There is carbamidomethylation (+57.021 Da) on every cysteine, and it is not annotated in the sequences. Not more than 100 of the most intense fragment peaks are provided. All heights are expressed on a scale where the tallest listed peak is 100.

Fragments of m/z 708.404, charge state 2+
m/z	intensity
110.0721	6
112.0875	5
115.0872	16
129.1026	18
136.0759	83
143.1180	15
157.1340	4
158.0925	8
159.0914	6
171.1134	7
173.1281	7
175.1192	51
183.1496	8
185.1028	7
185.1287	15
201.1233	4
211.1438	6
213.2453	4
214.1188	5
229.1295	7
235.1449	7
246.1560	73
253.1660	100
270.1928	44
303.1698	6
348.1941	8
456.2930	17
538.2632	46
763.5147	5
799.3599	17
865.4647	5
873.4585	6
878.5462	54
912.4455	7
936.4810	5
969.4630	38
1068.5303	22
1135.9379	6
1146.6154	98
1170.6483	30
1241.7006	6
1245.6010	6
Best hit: IRPLALVDYEAR
Chance of being right: 99%
Calculated monoisotopic mass: 1414.7932 Da; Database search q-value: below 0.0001; Observed mass: 1414.793 Da; Residues the ladder does not order: I1-R2, P3-L4, A5-V7, Y9-E10
Peak assignments: 175.1192 y1 +R, 246.1560 y2 +A, 538.2632 y4 +YE, 936.4810 y8, 1146.6154 y10 +PL, 270.1928 b2 +IR, 763.5147 b7, 878.5462 b8 +D, 1170.6483 b10 +YE, 1241.7006 b11 +A, 158.0925 y1-NH3, 229.1295 y2-NH3, 253.1660 b2-NH3, 157.1340 LA-CO internal, 183.1496 PL-CO internal, 185.1287 LA internal, 211.1438 PL internal, 112.0875 immonium R-NH3, 136.0759 immonium Y

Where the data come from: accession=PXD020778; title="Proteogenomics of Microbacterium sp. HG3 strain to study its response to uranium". The sample is from Microbacterium sp. Sample details: strain: HG3. The digest was prepared with trypsin. Mass spectrometer: Q Exactive HF.